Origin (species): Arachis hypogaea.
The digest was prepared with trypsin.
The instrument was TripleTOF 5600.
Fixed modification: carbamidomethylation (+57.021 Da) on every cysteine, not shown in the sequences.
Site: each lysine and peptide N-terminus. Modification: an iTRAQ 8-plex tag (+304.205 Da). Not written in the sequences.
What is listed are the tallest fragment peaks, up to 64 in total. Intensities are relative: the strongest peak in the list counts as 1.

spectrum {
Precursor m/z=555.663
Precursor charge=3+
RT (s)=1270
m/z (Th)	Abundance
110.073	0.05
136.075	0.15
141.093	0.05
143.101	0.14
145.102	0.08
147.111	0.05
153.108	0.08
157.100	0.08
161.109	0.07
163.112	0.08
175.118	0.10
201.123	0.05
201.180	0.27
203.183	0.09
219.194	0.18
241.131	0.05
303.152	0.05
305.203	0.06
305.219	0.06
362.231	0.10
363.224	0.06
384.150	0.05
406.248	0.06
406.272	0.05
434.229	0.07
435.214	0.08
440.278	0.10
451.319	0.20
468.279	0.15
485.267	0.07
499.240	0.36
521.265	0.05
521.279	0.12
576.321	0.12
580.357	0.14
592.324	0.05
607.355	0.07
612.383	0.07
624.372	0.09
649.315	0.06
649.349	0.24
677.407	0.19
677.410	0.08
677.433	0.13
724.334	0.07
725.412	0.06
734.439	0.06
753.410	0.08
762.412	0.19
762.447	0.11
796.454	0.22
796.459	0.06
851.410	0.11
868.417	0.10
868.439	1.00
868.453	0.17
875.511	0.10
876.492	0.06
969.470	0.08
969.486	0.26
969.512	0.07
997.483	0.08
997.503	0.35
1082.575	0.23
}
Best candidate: TN(+0.98)AGILLPEK (highly likely, 90%)
Mods: deamidation on N2
Theoretical neutral mass: 1663.9970 Da
Bond coverage: 9 of 9
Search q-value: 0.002
Protein's organism: Arachis hypogaea
Observed mass: 1663.967 Da
Annotated peaks: 406.272: b1, 451.319: y1, 521.279: b2, 580.357: y2, 592.324: b3, 649.349: b4, 677.410: y3, 734.439: a5, 762.447: b5, 875.511: b6